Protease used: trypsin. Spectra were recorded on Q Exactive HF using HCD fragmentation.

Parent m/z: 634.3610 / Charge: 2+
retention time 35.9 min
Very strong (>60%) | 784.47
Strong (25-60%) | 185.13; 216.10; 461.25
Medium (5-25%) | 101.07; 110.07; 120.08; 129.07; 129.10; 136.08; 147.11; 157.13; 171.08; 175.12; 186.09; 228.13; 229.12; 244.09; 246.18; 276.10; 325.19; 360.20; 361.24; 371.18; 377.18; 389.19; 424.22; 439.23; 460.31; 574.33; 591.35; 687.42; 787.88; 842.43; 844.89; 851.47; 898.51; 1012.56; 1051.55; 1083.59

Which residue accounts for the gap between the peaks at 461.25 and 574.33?
With a residue mass of 113.08, leucine or isoleucine (L/I) matches the gap of 113.08.

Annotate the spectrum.
y1+ +R at 175.12 | y3+ +GQ at 360.20 | y4+ +T at 461.25 | y5+ +L at 574.33 | y6+ +L at 687.42 | y7+ +P at 784.47 | y8+ +N at 898.51 | y10+ +AN at 1083.59 | b2+ +LA at 185.13 | a2+ at 157.13 | int. NPL at 325.19 | int. NNPL at 439.23 | Imm-Q at 101.07

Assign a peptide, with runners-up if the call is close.
  LAANNPLLTGQR (0.99)

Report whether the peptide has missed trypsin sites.
Missed sites: 0.

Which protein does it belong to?
H(+)-transporting two-sector ATPase (LOC116298244, A0A6P8IB06, Actinia tenebrosa), residues 225 to 236.